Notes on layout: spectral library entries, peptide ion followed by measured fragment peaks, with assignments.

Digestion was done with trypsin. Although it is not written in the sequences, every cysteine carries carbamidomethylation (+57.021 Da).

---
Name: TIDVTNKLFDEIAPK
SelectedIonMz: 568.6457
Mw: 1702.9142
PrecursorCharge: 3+
mz: [120.081, 129.102, 130.065, 130.086, 136.076, 141.102, 143.118, 147.113, 157.133, 159.092, 169.133, 171.113, 173.128, 175.089, 175.119, 176.107, 185.165, 187.107, 187.144, 197.128, 199.180, 201.123, 215.104, 215.139, 221.128, 226.118, 226.155, 231.114, 233.128, 233.165, 244.165, 249.123, 261.124, 261.159, 315.203, 322.187, 330.166, 428.287, 475.218, 485.253, 519.253, 536.769, 557.328, 590.289, 614.294, 638.352, 671.366, 672.358, 687.881, 721.433, 725.320, 736.886, 741.371, 742.353, 745.397, 817.443, 819.426, 889.420, 932.509, 990.469, 1003.519, 1060.593, 1062.514, 1246.631]
intensity: [538, 191, 52, 43, 139, 30, 105, 113, 38, 39, 33, 42, 35, 30, 69, 87, 41, 87, 999, 35, 52, 44, 51, 167, 150, 37, 58, 59, 45, 133, 345, 54, 43, 31, 185, 35, 57, 35, 50, 59, 38, 29, 37, 38, 128, 74, 48, 57, 37, 51, 30, 36, 35, 179, 234, 34, 130, 303, 116, 92, 29, 32, 33, 30]
ann: ["imm(F)", "y1-18", null, "y1-17", null, null, null, "y1", null, null, null, null, "int VT-28", null, null, null, null, "int DV-28", "a2", "b2-18", null, "int VT", "int DV", "b2", null, null, "y2-18", null, null, "int LF-28", "y2", null, null, "int LF", "y3", null, "b3", "y4", null, null, null, null, "y5", null, null, "y11^2", null, "y6", "y12^2", null, null, "y13-17^2", null, null, "y13^2", null, "y7", null, "y8", null, null, null, null, null]
ID confidence: 0.99

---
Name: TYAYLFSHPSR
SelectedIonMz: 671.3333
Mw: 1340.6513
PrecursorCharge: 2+
mz: [102.055, 110.072, 120.081, 129.102, 130.086, 133.043, 136.076, 143.118, 147.113, 157.134, 171.113, 173.092, 175.119, 185.128, 186.087, 186.124, 199.181, 201.123, 207.113, 214.119, 215.140, 228.135, 235.109, 235.144, 237.123, 249.160, 251.150, 260.197, 265.118, 276.065, 277.154, 285.156, 289.161, 300.156, 336.155, 359.204, 360.200, 373.207, 456.257, 484.742, 496.263, 504.259, 539.277, 583.295, 619.276, 620.312, 688.335, 713.438, 730.364, 764.405, 827.469, 843.449, 927.501, 942.439, 955.540, 956.527, 968.470, 969.482, 1006.509, 1013.592, 1026.564, 1041.594, 1077.547, 1127.617]
intensity: [119, 319, 258, 511, 113, 109, 686, 106, 258, 178, 121, 93, 344, 140, 77, 403, 92, 117, 114, 221, 100, 91, 112, 123, 999, 182, 134, 115, 605, 100, 85, 93, 77, 116, 430, 320, 81, 81, 221, 85, 159, 84, 151, 327, 84, 93, 90, 186, 589, 130, 109, 443, 91, 86, 195, 95, 139, 182, 334, 82, 120, 90, 462, 225]
ann: [null, "imm(H)", "imm(F)", null, null, null, "imm(Y)", null, null, null, null, null, "y1", null, null, null, null, null, "int YA-28", null, null, null, "int YA", null, "a2", "int YL-28", null, null, "b2", null, "int YL", null, null, null, "b3", "y3", null, null, null, null, "y4", null, "y9^2", "y5", null, null, null, null, "y6", null, null, "y7", null, null, null, null, null, null, "y8", null, null, null, "y9", null]
ID confidence: 0.99

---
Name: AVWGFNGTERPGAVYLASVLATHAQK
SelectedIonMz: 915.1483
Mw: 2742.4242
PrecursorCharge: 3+
mz: [199.181, 204.135, 235.108, 240.171, 244.110, 268.165, 342.204, 346.209, 357.189, 360.155, 360.224, 383.193, 414.214, 431.192, 483.267, 502.264, 530.259, 580.276, 584.318, 636.807, 637.317, 655.353, 718.340, 721.858, 768.438, 787.402, 803.393, 810.397, 844.911, 845.405, 852.771, 858.457, 858.774, 867.508, 879.356, 891.513, 906.445, 923.474, 954.546, 956.541, 1007.567, 1025.575, 1028.533, 1035.061, 1041.425, 1052.526, 1083.573, 1086.521, 1092.085, 1098.392, 1118.532, 1138.662, 1151.592, 1165.624, 1185.622, 1194.136, 1272.624, 1283.528, 1287.168, 1301.535, 1314.663, 1315.663, 1370.762, 1442.720]
intensity: [114, 95, 68, 78, 83, 247, 62, 63, 64, 143, 102, 71, 180, 279, 112, 100, 160, 62, 143, 61, 67, 263, 94, 53, 396, 63, 73, 60, 54, 63, 53, 100, 123, 143, 147, 60, 61, 54, 360, 78, 55, 361, 55, 163, 88, 149, 93, 68, 260, 58, 74, 148, 178, 188, 111, 488, 57, 151, 220, 999, 117, 143, 60, 73]
ann: [null, null, null, null, "int WG", null, null, "y3", "b3", null, null, null, "b4", null, "y4", null, null, null, "y5", "b12^2", null, "y6", null, "b14^2", "y7", null, "b15^2", null, null, null, null, null, null, "y8", null, "y17^2", null, null, "y9", null, "y10-18", "y10", null, "y20^2", null, null, "y21-17^2", null, "y21^2", null, "b10", "y11", null, "y22^2", "y23-17^2", "y23^2", "b12", null, "y24^2", null, null, null, null, "b14"]
ID confidence: 0.99

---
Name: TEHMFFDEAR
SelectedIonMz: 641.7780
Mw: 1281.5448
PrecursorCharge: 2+
mz: [101.071, 102.055, 110.071, 112.087, 120.081, 129.066, 129.102, 130.086, 136.076, 143.118, 147.113, 156.076, 157.133, 169.097, 173.128, 175.119, 183.112, 185.128, 185.165, 187.107, 187.143, 193.108, 199.180, 200.138, 201.123, 203.102, 207.112, 216.100, 226.119, 228.133, 230.079, 231.097, 233.164, 242.149, 269.105, 290.145, 339.165, 350.144, 368.157, 452.247, 483.211, 490.224, 499.196, 526.734, 558.321, 576.329, 613.255, 622.351, 632.312, 637.294, 677.864, 686.379, 691.353, 735.913, 784.360, 804.399, 849.413, 854.393, 855.372, 915.401, 969.454, 974.503, 1052.463, 1056.485]
intensity: [317, 125, 999, 123, 480, 127, 990, 178, 656, 177, 363, 63, 178, 63, 327, 633, 164, 253, 125, 66, 181, 176, 148, 64, 221, 162, 215, 85, 109, 207, 70, 114, 193, 175, 319, 251, 406, 141, 756, 133, 125, 184, 170, 901, 66, 64, 219, 123, 129, 373, 155, 121, 139, 131, 967, 112, 143, 170, 227, 835, 131, 67, 168, 225]
ann: [null, "imm(E)", "imm(H)", "imm(R-17)", "imm(F)", null, null, null, null, null, null, null, null, null, null, "y1", null, null, null, null, null, null, null, null, null, "a2", null, null, null, null, null, "b2", null, null, "int HM", null, null, "b3-18", "b3", null, null, "y4", "b4", "y8^2", null, null, null, null, null, "y5", null, null, null, null, "y6", null, null, null, null, "y7", null, null, "y8", null]
ID confidence: 0.99